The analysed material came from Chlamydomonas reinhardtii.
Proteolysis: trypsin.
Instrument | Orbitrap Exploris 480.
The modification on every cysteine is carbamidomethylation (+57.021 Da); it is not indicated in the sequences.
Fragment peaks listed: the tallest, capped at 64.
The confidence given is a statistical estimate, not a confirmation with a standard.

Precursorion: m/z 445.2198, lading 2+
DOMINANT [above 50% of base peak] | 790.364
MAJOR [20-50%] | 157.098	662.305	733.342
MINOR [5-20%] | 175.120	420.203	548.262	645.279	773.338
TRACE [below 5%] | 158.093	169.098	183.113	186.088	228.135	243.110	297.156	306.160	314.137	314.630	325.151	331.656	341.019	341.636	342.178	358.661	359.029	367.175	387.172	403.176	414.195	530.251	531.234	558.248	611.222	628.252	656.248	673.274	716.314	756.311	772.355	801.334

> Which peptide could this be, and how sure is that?
VGANQNMR
Estimated confidence: secure, 99%

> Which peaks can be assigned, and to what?
- y7, 790.364
- y5, 662.305
- y6, 733.342
- b2, 157.098
- y4, 548.262
- y3, 420.203
- y7-NH3, 773.338
- y1, 175.120
- y5-NH3, 645.279
- y2, 306.160
- int(NQ), 243.110
- y4-NH3, 531.234
- b3, 228.135
- y3-NH3, 403.176
- y5++, 331.656
- y6-NH3, 716.314
- b4, 342.178
- y6-NH3++, 358.661
- int(AN), 186.088
- y6++, 367.175
- y1-NH3, 158.093
- y7-NH3++, 387.172
- b4-NH3, 325.151
- y4-H2O, 530.251

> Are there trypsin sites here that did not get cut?
No missed cleavages.

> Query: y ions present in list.
y1, y2, y3, y4, y5, y6 and y7.

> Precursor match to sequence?
The calculated value is m/z 445.2191, and the resulting error is +1.6 ppm.